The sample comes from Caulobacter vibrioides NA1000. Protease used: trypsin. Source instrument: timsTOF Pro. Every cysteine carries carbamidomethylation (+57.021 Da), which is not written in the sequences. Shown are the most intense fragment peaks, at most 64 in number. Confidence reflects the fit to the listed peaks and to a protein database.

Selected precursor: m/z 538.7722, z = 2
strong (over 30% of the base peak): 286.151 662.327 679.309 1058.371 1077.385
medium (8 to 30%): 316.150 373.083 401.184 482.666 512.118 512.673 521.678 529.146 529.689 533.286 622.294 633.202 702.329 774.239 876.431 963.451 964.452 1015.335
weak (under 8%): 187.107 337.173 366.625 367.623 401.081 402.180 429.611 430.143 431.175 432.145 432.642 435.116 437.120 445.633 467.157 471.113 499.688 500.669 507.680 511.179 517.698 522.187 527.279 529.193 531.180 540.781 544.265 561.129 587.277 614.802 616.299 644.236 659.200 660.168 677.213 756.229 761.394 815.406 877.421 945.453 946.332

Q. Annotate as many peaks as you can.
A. {"662.327": "y_5", "876.431": "y_7", "533.286": "y_4", "963.451": "y_8", "316.150": "b_3", "761.394": "y_6", "544.265": "b_5", "945.453": "y_8-H2O"}

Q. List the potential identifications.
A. {"ISDVEVVCR": "near certain, 99%"}

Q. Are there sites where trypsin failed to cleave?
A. No.

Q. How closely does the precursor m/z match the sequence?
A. Against the calculated m/z of 538.7739, the error is -3.1 ppm.

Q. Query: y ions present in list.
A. y4, y5, y6, y7 and y8.

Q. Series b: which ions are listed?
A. b3 and b5.